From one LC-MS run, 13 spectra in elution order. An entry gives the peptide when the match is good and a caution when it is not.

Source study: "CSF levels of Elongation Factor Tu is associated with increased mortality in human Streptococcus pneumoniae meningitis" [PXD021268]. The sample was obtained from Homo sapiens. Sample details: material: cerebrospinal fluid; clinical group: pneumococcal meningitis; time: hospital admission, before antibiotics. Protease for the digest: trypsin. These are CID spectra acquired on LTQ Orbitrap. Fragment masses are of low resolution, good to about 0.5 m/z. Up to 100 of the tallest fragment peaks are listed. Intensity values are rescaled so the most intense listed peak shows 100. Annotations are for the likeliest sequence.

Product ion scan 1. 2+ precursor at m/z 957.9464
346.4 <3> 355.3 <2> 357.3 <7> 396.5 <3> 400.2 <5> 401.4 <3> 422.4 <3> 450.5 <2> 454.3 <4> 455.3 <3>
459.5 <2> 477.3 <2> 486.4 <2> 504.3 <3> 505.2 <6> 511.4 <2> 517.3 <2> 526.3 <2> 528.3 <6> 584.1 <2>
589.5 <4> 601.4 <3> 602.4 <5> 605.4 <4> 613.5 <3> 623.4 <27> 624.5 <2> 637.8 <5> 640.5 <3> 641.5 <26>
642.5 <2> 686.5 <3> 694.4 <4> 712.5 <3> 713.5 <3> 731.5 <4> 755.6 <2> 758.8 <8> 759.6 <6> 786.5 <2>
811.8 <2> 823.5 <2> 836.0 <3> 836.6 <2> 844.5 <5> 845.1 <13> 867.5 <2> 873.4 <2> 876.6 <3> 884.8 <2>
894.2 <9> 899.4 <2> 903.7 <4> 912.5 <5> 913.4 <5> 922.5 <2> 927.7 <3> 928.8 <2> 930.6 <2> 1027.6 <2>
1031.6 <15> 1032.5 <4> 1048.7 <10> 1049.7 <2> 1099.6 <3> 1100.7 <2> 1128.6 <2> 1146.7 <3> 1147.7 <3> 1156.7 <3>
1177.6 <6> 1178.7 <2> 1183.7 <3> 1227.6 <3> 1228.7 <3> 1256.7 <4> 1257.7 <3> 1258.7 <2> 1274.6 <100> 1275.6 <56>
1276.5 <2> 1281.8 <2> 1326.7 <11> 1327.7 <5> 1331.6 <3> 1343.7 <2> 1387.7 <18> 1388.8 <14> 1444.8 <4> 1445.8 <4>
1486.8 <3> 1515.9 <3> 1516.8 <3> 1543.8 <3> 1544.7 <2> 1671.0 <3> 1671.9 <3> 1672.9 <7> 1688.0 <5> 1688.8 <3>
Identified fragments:
y9: 1048.7
y10: 1177.6
y11: 1274.6
y11^2: 637.8
y12: 1387.7
y12^2: 694.4
y13: 1515.9
y13^2: 758.8
y15^2: 844.5
y16^2: 894.2
b4: 400.2
b5: 528.3
b6: 641.5
b8: 867.5
b9: 1027.6
b10: 1156.7
b11: 1227.6
b12: 1326.7
b13: 1486.8
b14: 1543.8
y3-NH3: 355.3
y9-NH3: 1031.6
y11-H2O: 1256.7
b5-NH3: 511.4
b6-H2O: 623.4
a6: 613.5
b6 iso1: 642.5
y9-NH3 iso1: 1032.5
y9 iso1: 1049.7
y10 iso1: 1178.7
y11-H2O iso1: 1257.7
y11 iso1: 1275.6
b12 iso1: 1327.7
y12 iso1: 1388.8
y13 iso1: 1516.8
b14 iso1: 1544.7
Leading candidate: [+57.0215]-AVGDKLPEC[+57.0215]EAVC[+57.0215]GKPK
Match confidence: fairly confident, 85%
Theoretical neutral mass: 1913.9339 Da
Neutral mass: 1913.878 Da

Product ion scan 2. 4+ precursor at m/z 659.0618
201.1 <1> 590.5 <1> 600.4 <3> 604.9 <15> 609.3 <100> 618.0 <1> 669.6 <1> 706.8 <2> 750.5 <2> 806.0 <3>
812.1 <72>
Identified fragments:
b11^2: 609.3
b11-H2O^2: 600.4
Leading candidate: QM[+15.9949]LPPVEGVHLLSSGGQQSFFDSR isolated at M+1
Match confidence: doubtful, 35%
Neutral mass: 2632.218 Da (M+1 peak)

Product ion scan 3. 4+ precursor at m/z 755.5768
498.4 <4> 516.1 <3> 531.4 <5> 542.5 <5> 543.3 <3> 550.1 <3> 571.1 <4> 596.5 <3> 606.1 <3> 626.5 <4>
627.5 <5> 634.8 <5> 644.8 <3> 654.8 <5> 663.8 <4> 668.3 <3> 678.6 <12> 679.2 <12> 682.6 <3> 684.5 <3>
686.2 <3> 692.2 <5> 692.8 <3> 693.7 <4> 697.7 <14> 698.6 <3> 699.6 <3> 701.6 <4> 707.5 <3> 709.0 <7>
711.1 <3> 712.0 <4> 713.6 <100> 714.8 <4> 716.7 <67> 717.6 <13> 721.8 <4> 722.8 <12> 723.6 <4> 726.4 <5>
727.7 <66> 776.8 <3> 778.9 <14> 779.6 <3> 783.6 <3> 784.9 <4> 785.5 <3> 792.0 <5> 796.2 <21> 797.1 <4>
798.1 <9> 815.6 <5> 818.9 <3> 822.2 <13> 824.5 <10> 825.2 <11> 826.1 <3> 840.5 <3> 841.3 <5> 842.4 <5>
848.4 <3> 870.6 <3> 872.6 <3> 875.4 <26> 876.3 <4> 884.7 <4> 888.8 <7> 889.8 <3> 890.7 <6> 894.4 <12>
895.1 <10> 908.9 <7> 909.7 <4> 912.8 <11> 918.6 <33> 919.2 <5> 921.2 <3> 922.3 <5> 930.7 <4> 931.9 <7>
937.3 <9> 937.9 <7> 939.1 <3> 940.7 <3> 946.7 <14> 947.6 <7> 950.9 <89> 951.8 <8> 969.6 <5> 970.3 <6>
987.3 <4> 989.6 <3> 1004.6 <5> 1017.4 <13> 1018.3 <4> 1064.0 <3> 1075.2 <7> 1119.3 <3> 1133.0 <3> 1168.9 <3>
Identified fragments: none
Leading candidate: no peptide assigned
Neutral mass: 3018.278 Da

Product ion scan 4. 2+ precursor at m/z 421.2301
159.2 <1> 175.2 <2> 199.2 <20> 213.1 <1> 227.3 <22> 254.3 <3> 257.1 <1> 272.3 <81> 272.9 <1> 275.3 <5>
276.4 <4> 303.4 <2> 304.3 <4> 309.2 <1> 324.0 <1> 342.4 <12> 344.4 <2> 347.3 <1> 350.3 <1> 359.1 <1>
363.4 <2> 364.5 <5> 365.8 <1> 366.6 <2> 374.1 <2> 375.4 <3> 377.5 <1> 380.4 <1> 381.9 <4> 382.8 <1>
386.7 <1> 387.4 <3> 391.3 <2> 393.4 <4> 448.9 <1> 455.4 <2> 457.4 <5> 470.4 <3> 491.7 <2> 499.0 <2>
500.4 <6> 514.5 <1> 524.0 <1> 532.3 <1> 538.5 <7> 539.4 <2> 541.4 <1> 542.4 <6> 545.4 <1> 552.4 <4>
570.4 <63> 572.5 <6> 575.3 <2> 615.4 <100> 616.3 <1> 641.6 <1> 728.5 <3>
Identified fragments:
y1: 175.2
y2: 272.3
y3: 387.4
y4: 500.4
y5: 615.4
y6: 728.5
b2: 227.3
b3: 342.4
b4: 455.4
b5: 570.4
y2-H2O: 254.3
b5-H2O: 552.4
a2: 199.2
a5: 542.4
y5 iso1: 616.3
Leading candidate: LLDLDPR
Match confidence: confident, 99%
Theoretical neutral mass: 840.4705 Da
Species: Homo sapiens
Neutral mass: 840.446 Da

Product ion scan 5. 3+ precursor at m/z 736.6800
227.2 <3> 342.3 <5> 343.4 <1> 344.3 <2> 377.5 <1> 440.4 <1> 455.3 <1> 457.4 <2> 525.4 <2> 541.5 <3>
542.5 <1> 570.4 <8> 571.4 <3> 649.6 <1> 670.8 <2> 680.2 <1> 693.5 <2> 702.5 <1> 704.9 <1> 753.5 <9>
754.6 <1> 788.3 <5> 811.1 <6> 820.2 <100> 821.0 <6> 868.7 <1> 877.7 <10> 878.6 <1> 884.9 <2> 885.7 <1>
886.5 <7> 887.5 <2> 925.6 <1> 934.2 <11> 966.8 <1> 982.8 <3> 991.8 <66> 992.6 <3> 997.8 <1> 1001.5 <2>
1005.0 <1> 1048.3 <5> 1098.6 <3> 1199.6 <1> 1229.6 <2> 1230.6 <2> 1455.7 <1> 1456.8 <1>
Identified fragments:
y5: 541.5
y7: 753.5
y15^2: 820.2
y16^2: 877.7
y17^2: 934.2
y18^2: 991.8
y19^2: 1048.3
b2: 227.2
b3: 342.3
b5: 570.4
y15-H2O^2: 811.1
y5 iso1: 542.5
b5 iso1: 571.4
y7 iso1: 754.6
Leading candidate: LLDLDPRPTM[+15.9949]DGDPDTPKPV
Match confidence: confident, 98%
Theoretical neutral mass: 2207.0780 Da
Species: Homo sapiens
Neutral mass: 2207.018 Da

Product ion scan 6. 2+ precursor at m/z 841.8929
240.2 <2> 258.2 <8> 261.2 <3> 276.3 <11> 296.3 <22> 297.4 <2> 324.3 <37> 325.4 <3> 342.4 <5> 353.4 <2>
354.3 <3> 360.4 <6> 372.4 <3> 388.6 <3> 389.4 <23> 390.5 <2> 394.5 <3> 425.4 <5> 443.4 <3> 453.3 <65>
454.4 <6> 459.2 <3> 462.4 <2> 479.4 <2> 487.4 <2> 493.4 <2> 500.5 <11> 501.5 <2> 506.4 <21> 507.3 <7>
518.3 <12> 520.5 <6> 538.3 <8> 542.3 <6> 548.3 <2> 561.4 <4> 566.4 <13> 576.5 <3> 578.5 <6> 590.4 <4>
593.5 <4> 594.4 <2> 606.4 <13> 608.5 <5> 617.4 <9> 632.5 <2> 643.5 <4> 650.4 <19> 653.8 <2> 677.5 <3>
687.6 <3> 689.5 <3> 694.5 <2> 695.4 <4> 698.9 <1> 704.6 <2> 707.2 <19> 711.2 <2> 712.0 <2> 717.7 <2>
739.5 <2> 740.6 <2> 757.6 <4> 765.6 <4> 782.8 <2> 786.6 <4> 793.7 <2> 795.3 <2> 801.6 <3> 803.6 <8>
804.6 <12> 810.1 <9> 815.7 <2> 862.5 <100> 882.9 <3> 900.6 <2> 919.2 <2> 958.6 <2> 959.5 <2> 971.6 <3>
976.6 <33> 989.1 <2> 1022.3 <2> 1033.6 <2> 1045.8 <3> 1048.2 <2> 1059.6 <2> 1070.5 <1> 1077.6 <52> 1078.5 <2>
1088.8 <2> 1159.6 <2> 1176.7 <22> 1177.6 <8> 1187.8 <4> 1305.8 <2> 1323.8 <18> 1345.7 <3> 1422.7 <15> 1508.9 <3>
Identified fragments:
y4: 506.4
y5: 593.5
y6: 650.4
y7: 765.6
y8: 862.5
y9: 976.6
y10: 1077.6
y11: 1176.7
y12: 1323.8
y13: 1422.7
y13^2: 712.0
b2: 261.2
b4: 507.3
b5: 606.4
b9: 1033.6
b11: 1177.6
b13: 1345.7
b14: 1508.9
y6-H2O: 632.5
y10-H2O: 1059.6
b3-H2O: 342.4
b6-H2O: 689.5
b7-H2O: 803.6
b7-NH3: 804.6
b8-H2O: 900.6
a4: 479.4
a5: 578.5
y5 iso1: 594.4
y10 iso1: 1078.5
Leading candidate: LM[+15.9949]VFVTNPDGSPAYR
Match confidence: confident, 99%
Theoretical neutral mass: 1681.8134 Da
Species: Homo sapiens
Neutral mass: 1681.771 Da

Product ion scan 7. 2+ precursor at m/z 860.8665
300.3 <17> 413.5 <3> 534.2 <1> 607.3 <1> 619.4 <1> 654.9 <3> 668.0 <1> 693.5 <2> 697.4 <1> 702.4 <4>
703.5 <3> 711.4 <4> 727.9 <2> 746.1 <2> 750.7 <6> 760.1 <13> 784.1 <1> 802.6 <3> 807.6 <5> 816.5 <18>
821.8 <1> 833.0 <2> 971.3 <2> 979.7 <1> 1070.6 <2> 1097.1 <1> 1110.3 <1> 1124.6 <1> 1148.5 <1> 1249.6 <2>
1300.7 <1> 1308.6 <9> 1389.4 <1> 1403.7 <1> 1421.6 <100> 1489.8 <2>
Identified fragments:
y3: 300.3
y4: 413.5
y7: 750.7
y8: 807.6
b12: 1308.6
b12^2: 654.9
b13: 1421.6
b13^2: 711.4
b14^2: 760.1
b15^2: 816.5
b13-H2O^2: 702.4
Leading candidate: GDTFSC[+57.0215]M[+15.9949]VGHEALPLA
Match confidence: confident, 99%
Theoretical neutral mass: 1719.7596 Da
Species: Homo sapiens
Neutral mass: 1719.718 Da

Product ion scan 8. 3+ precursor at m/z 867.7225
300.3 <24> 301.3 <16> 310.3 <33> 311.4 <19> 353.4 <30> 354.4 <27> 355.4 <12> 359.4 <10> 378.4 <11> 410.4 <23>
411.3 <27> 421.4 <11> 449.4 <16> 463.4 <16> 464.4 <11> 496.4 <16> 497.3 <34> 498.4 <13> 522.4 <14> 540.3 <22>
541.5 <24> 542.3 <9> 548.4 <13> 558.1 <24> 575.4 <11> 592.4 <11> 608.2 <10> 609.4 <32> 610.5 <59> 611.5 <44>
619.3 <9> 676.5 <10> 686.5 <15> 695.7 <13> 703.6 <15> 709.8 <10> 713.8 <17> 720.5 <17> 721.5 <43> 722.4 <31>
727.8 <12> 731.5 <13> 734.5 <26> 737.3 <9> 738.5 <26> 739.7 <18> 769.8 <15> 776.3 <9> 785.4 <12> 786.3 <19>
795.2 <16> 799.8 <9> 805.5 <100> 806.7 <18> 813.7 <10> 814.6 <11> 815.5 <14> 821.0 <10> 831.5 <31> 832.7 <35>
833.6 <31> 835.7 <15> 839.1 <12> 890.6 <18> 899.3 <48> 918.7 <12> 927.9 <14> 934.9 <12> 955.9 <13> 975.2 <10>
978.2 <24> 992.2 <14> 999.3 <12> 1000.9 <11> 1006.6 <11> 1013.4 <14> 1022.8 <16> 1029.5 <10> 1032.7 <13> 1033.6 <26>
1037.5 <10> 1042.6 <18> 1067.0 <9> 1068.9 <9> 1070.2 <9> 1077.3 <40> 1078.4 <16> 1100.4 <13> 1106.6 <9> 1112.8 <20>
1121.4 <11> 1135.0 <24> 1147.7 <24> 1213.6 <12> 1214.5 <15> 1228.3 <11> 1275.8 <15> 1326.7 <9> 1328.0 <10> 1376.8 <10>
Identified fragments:
y3: 378.4
y4: 449.4
y5: 548.4
y6: 619.3
y6^2: 310.3
y7: 734.5
y8: 805.5
y9: 918.7
y10: 1032.7
y11: 1147.7
y12: 1275.8
b9: 1029.5
b10: 1100.4
b11: 1213.6
b12: 1326.7
b14^2: 785.4
b16^2: 899.3
b18^2: 992.2
b20^2: 1077.3
b21^2: 1112.8
b23^2: 1228.3
y8 iso1: 806.7
Leading candidate: VNAC[+57.0215]HLSC[+57.0215]SALLQDNIADAVAC[+57.0215]AK
Match confidence: confident, 99%
Theoretical neutral mass: 2600.2145 Da
Species: Homo sapiens
Neutral mass: 2600.146 Da

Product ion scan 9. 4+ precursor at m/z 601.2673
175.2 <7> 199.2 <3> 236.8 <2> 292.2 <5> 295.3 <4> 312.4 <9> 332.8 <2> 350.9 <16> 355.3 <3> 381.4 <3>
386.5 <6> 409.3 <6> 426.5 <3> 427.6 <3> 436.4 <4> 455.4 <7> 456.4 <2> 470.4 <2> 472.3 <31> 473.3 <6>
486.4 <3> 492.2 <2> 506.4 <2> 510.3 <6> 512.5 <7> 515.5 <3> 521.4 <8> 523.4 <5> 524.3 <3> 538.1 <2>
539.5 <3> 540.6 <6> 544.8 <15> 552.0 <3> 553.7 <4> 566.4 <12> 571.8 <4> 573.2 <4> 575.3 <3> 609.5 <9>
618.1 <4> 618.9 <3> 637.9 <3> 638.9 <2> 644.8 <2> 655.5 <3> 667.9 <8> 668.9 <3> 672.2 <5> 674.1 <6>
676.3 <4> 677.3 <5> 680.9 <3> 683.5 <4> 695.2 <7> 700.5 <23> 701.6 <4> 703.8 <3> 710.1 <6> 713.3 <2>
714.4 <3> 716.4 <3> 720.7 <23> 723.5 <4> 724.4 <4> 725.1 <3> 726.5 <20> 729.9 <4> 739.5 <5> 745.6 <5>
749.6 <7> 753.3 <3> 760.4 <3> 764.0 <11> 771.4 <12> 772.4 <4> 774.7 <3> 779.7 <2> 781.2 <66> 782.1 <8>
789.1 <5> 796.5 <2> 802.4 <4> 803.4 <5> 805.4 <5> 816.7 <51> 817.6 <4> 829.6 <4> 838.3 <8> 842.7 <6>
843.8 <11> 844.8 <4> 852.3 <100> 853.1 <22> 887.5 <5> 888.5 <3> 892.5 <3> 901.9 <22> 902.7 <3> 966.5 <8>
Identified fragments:
y1: 175.2
y2: 312.4
y3: 472.3
y5: 700.5
y5^2: 350.9
y6: 771.4
y20^3: 764.0
b3: 355.3
b4: 470.4
b14^2: 781.2
b15^2: 816.7
b16^2: 852.3
b17^2: 901.9
y3 iso1: 473.3
y5 iso1: 701.6
y6 iso1: 772.4
Leading candidate: LLQDEFPGIPSPLDAAVEC[+57.0215]HR with a calcium ion in place of two protons (+37.947 Da) (unlocalised)
Match confidence: fairly confident, 90%
Species: Homo sapiens
Neutral mass: 2401.040 Da

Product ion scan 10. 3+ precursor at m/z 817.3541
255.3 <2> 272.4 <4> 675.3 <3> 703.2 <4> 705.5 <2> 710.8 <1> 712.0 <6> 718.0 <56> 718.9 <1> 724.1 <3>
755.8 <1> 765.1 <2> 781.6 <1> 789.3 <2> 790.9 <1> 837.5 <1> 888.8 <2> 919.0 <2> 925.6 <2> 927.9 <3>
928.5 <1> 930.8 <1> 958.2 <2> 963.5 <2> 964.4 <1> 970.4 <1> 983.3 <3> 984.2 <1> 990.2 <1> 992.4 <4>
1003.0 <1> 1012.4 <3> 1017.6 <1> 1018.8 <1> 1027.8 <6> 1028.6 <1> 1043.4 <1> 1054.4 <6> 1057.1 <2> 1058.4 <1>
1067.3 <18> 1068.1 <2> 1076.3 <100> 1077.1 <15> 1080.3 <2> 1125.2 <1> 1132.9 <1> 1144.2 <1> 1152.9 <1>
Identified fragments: none
Leading candidate: no peptide assigned
Neutral mass: 2449.040 Da

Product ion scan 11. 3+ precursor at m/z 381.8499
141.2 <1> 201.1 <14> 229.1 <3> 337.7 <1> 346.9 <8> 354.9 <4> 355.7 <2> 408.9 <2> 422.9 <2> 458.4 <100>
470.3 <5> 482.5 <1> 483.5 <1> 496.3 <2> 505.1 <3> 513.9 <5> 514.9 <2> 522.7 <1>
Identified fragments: none
Leading candidate: no confident match
Neutral mass: 1142.528 Da

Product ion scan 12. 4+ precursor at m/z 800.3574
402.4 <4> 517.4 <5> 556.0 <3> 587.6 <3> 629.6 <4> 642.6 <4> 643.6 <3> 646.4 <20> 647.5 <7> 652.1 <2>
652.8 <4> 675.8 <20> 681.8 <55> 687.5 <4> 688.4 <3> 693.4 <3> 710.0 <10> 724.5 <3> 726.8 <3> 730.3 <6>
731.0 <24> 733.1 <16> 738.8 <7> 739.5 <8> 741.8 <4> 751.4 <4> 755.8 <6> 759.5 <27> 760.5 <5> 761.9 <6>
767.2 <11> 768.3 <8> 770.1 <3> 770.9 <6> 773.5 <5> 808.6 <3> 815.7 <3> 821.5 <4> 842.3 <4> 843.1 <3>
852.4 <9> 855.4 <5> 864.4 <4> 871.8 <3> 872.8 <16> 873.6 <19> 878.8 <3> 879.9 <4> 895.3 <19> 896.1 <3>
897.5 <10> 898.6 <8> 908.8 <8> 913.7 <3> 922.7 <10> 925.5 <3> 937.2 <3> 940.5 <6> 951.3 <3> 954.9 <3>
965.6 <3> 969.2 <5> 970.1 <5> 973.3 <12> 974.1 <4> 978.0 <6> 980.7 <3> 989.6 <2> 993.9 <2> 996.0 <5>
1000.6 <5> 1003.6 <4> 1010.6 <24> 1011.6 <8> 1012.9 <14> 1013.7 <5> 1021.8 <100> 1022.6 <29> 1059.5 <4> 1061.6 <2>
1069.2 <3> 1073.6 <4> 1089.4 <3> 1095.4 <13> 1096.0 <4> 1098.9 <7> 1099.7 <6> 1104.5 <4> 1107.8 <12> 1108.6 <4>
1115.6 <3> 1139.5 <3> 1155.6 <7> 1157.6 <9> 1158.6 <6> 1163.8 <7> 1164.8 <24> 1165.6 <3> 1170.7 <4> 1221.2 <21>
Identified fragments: none
Leading candidate: no confident match
Neutral mass: 3197.400 Da

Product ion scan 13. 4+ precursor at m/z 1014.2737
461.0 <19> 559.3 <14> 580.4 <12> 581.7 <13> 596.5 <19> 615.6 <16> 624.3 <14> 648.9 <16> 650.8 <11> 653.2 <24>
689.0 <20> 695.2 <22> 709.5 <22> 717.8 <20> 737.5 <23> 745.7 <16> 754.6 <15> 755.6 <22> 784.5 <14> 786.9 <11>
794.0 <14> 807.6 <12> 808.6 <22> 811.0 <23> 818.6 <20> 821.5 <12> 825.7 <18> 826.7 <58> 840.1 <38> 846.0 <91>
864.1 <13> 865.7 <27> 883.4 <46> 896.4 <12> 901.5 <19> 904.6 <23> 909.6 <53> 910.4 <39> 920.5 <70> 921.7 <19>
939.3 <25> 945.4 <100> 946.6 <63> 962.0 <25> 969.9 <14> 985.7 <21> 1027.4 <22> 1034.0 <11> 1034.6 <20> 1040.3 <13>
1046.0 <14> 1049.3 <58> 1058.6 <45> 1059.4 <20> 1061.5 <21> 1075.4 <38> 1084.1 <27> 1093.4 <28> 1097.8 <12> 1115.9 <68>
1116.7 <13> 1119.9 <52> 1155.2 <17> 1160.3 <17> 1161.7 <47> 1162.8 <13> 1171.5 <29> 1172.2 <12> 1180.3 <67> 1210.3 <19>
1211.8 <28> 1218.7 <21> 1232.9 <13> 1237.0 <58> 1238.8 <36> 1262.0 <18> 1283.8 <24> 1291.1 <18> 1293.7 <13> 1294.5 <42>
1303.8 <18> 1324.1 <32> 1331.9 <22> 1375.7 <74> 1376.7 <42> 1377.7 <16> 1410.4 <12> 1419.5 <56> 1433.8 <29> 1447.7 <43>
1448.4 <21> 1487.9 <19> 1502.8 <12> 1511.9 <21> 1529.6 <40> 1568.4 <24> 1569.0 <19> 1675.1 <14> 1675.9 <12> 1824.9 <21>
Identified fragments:
y5: 615.6
y12^2: 689.0
y13^2: 745.7
y16^2: 909.6
y19^2: 1058.6
y20^2: 1115.9
y23^2: 1293.7
y24^2: 1375.7
y26^2: 1447.7
b5: 580.4
b7: 821.5
b8: 920.5
b8^2: 461.0
b10: 1161.7
b10^2: 581.7
b16: 1824.9
b18^2: 1027.4
b11 or b22^2: 1218.7
b10 iso1: 1162.8
Leading candidate: HLTMPQLVLQGSYDLQDLLAQAELPAILHTELNLQK
Match confidence: confident, 98%
Theoretical neutral mass: 4053.1609 Da
Species: Homo sapiens
Neutral mass: 4053.066 Da